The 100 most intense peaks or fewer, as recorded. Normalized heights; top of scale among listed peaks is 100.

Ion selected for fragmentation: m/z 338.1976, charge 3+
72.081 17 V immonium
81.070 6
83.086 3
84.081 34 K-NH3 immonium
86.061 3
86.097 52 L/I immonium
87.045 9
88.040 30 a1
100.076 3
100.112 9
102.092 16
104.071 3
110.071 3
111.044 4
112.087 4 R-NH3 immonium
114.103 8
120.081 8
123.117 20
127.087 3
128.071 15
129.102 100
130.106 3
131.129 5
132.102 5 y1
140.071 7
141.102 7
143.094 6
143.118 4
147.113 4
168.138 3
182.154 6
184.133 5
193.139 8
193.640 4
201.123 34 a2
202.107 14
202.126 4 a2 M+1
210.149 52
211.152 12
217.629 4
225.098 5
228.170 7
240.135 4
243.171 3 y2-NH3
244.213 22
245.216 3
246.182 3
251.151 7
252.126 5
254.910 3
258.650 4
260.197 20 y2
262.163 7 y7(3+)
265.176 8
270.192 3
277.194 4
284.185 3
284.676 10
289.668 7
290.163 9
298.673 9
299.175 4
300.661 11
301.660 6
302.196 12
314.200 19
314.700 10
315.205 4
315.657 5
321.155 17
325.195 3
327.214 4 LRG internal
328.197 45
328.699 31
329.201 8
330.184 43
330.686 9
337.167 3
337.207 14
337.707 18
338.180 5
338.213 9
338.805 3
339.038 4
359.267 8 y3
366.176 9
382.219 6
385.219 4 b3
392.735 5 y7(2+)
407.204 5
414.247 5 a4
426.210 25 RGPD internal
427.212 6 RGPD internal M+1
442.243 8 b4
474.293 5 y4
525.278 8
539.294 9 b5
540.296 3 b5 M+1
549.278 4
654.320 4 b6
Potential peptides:
1) DLRGPDVKL, probability 99%
PTMs: none | Share of listed intensity explained: 27% | Source protein: Neuroblast differentiation-associated protein AHNAK (AHNAK, Q09666) | Protein positions: 5265-5273 | Taxon: Homo sapiens | Precursor neutral mass: 1011.571 Da | Residues the ladder does not order: D1-L2

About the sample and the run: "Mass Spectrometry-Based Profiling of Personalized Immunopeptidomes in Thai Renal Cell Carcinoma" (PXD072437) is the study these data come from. The sample was obtained from Homo sapiens. Tissue pulverised and lysed; HLA class I complexes immunopurified with W6/32 antibody on Protein G; peptides eluted in 10% acetic acid; offline RP-HPLC into 11 pooled fractions; nano LC-MS/MS on Q Exactive, label-free. Conditions of this sample: material: kidney tumour tissue; clinical group: renal cell carcinoma; extract: HLA class I immunopeptides (W6/32 immunoprecipitation); fraction: 2. There was no protease digestion in this experiment. The mass spectrometer used for acquisition was Q Exactive HF.